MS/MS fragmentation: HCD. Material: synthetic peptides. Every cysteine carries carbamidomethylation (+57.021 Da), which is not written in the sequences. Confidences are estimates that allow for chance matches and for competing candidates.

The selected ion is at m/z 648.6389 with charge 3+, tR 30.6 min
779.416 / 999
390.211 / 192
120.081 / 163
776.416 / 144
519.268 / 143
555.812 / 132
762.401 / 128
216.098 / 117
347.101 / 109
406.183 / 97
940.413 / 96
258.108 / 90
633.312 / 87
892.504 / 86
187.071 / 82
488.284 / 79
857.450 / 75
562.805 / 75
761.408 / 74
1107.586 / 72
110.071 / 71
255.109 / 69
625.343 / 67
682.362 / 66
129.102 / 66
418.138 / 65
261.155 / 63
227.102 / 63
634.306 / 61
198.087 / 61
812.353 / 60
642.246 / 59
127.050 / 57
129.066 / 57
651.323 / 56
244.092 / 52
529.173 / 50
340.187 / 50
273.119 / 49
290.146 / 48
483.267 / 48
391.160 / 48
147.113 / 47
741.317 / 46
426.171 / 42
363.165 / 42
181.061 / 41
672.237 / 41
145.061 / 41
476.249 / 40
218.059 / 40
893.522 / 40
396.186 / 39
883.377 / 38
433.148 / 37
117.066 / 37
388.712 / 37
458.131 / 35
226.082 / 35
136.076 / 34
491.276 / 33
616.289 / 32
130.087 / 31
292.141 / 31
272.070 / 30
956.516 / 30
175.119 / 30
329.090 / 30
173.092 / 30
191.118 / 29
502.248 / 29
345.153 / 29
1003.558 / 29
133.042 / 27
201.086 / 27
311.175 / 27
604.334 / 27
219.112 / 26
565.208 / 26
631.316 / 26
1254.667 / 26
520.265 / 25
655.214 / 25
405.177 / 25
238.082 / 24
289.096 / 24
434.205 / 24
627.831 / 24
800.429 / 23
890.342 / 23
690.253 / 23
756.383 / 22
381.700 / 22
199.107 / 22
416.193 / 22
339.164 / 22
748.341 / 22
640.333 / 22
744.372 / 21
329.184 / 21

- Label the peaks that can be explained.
  147.113 → y1+
261.155 → y2+
488.284 → y4+
625.343 → y5+
682.362 → y6+
779.416 → y7+
390.211 → y7++
892.504 → y8+
1107.586 → y10+
1254.667 → y11+
627.831 → y11++
756.383 → y14++
145.061 → b2+
273.119 → b3+
433.148 → b4+
690.253 → b7+
129.102 → y1-H2O+
130.087 → y1-NH3+
381.700 → y7-NH3++
127.050 → b2-H2O+
255.109 → b3-H2O+
672.237 → b7-H2O+
117.066 → a2+
173.092 → internal-EA-CO
187.071 → internal-GE
191.118 → internal-AF-CO
198.087 → internal-SQ-H2O
201.086 → internal-EA
216.098 → internal-SQ
218.059 → internal-CG
219.112 → internal-AF
258.108 → internal-GEA
289.096 → internal-QC
292.141 → internal-PGH
329.090 → internal-CGE-H2O
329.184 → internal-SQI
345.153 → internal-FSQ-H2O
347.101 → internal-CGE
363.165 → internal-FSQ
405.177 → internal-GEAF
406.183 → internal-PGHN
418.138 → internal-CGEA
434.205 → internal-AFSQ
476.249 → internal-FSQI
519.268 → internal-PGHNL
633.312 → internal-PGHNLN
110.071 → immonium H
120.081 → immonium F
133.042 → immonium C(cam)

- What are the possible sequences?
  GSQCGEAFSQIPGHNLNK
Probability correct: 99%

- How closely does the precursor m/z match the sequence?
  Error -0.4 ppm vs. calculated m/z 648.6391.

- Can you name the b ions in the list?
  b2, b3, b4 and b7.

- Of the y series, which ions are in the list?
  y1, y2, y4, y5, y6, y7, y8, y10, y11 and y14.

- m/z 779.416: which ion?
  m/z 779.416 is y7+: the last 7 residues (PGHNLNK), charge 1+.